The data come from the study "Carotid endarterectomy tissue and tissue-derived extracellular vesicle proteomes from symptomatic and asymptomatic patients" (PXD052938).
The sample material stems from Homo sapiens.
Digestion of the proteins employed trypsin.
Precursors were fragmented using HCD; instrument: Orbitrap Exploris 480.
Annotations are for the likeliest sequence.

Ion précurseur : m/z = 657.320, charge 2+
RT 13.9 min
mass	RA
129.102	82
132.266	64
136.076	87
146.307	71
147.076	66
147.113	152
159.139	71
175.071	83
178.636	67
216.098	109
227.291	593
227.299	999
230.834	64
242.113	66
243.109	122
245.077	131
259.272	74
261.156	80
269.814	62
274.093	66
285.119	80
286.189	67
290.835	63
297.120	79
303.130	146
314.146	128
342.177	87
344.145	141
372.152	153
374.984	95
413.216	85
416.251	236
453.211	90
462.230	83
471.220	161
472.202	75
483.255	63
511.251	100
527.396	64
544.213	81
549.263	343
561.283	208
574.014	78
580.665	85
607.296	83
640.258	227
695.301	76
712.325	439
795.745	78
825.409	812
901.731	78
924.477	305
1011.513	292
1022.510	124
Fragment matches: 129.10 y1-H2O; 136.08 imm(Y); 147.08 a2; 147.11 y1; 175.07 b2; 216.10 internal-SQ; 261.16 y2; 285.12 b3-H2O; 303.13 b3; 372.15 b4-H2O; 462.23 y4; 471.22 b5-H2O; 472.20 b5-NH3; 549.26 y5; 561.28 y10-H2O^2; 695.30 y6-NH3; 712.33 y6; 825.41 y7; 924.48 y8; 1011.51 y9
Putative IDs:
1. SSQSVLYSSNNK: 0.99
Modified residues: none | Calculated monoisotopic mass: 1312.6259 Da | Source protein: Immunoglobulin kappa variable 4-1 (IGKV4-1, P06312) | Position in protein: 45-56 | Observed mass: 1312.625 Da | Order not fixed by the main ion series: S9-N10